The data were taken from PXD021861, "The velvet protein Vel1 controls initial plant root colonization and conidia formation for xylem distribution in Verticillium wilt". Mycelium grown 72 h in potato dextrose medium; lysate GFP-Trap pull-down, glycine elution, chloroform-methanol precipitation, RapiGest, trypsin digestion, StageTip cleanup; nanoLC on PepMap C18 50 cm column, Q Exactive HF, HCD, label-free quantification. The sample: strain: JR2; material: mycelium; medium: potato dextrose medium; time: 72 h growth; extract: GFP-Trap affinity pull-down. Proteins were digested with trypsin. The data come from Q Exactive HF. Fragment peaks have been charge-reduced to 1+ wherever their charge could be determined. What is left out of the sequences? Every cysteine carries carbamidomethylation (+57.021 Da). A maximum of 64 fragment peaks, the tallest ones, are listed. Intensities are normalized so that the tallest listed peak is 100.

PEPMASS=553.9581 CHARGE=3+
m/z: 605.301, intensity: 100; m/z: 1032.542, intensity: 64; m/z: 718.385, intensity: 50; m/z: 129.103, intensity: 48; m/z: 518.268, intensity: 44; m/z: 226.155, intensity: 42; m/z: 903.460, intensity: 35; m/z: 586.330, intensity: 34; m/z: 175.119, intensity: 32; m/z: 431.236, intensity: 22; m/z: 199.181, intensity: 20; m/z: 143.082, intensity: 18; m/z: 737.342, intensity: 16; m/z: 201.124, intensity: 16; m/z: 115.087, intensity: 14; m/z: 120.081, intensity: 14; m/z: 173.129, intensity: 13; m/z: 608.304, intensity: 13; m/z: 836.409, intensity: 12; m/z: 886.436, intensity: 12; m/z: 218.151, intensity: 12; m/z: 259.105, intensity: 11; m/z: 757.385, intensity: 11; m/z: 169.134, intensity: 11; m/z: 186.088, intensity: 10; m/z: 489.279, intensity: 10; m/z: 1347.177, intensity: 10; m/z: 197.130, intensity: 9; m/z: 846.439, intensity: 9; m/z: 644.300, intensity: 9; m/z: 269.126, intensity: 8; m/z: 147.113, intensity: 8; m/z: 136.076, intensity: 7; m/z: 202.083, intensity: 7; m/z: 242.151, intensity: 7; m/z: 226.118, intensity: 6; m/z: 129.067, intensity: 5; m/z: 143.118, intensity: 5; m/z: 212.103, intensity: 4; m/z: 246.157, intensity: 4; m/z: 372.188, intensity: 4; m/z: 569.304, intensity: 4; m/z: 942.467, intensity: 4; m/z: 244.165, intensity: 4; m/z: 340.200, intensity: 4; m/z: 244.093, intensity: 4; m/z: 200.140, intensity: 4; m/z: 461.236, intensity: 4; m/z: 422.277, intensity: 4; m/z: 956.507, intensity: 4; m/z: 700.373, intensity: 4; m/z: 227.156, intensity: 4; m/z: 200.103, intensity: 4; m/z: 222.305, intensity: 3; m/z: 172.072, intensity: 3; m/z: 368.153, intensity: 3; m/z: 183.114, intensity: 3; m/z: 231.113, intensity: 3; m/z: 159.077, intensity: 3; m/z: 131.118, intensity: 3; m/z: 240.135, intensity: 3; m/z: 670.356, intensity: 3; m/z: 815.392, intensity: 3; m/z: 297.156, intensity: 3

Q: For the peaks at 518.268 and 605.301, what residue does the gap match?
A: A gap of 87.033 fits serine (S), residue mass 87.032.

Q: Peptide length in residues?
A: Peptide length = 18 residues.

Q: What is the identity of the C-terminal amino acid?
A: Arginine, R.

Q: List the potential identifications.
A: AAGSVSGNIGQLSSGQAR
Posterior probability: 90%

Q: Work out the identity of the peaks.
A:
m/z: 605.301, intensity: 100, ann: y6+; m/z: 1032.542, intensity: 64, ann: none; m/z: 718.385, intensity: 50, ann: y7+; m/z: 129.103, intensity: 48, ann: none; m/z: 518.268, intensity: 44, ann: y5+; m/z: 226.155, intensity: 42, ann: none; m/z: 903.460, intensity: 35, ann: y9+; m/z: 586.330, intensity: 34, ann: none; m/z: 175.119, intensity: 32, ann: y1+; m/z: 431.236, intensity: 22, ann: y4+; m/z: 199.181, intensity: 20, ann: none; m/z: 143.082, intensity: 18, ann: b2+; m/z: 737.342, intensity: 16, ann: none; m/z: 201.124, intensity: 16, ann: internal LS; m/z: 115.087, intensity: 14, ann: a2+; m/z: 120.081, intensity: 14, ann: none; m/z: 173.129, intensity: 13, ann: internal LS-CO; m/z: 608.304, intensity: 13, ann: none; m/z: 836.409, intensity: 12, ann: none; m/z: 886.436, intensity: 12, ann: y9-NH3+; m/z: 218.151, intensity: 12, ann: none; m/z: 259.105, intensity: 11, ann: internal SGN; m/z: 757.385, intensity: 11, ann: b9+; m/z: 169.134, intensity: 11, ann: none; m/z: 186.088, intensity: 10, ann: internal GQ; m/z: 489.279, intensity: 10, ann: none; m/z: 1347.177, intensity: 10, ann: none; m/z: 197.130, intensity: 9, ann: none; m/z: 846.439, intensity: 9, ann: y8+; m/z: 644.300, intensity: 9, ann: b8+; m/z: 269.126, intensity: 8, ann: b4-H2O+; m/z: 147.113, intensity: 8, ann: none; m/z: 136.076, intensity: 7, ann: none; m/z: 202.083, intensity: 7, ann: none; m/z: 242.151, intensity: 7, ann: internal QL; m/z: 226.118, intensity: 6, ann: none; m/z: 129.067, intensity: 5, ann: internal AG; m/z: 143.118, intensity: 5, ann: none; m/z: 212.103, intensity: 4, ann: none; m/z: 246.157, intensity: 4, ann: y2+; m/z: 372.188, intensity: 4, ann: internal SGNI; m/z: 569.304, intensity: 4, ann: none; m/z: 942.467, intensity: 4, ann: b11+; m/z: 244.165, intensity: 4, ann: none; m/z: 340.200, intensity: 4, ann: none; m/z: 244.093, intensity: 4, ann: none; m/z: 200.140, intensity: 4, ann: none; m/z: 461.236, intensity: 4, ann: none; m/z: 422.277, intensity: 4, ann: none; m/z: 956.507, intensity: 4, ann: none; m/z: 700.373, intensity: 4, ann: y7-H2O+; m/z: 227.156, intensity: 4, ann: none; m/z: 200.103, intensity: 4, ann: b3+; m/z: 222.305, intensity: 3, ann: none; m/z: 172.072, intensity: 3, ann: internal GN; m/z: 368.153, intensity: 3, ann: none; m/z: 183.114, intensity: 3, ann: internal LS-H2O; m/z: 231.113, intensity: 3, ann: none; m/z: 159.077, intensity: 3, ann: none; m/z: 131.118, intensity: 3, ann: none; m/z: 240.135, intensity: 3, ann: none; m/z: 670.356, intensity: 3, ann: none; m/z: 815.392, intensity: 3, ann: none; m/z: 297.156, intensity: 3, ann: none

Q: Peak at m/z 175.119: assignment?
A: m/z 175.119, ion y1+, the last residue (R), charge 1+.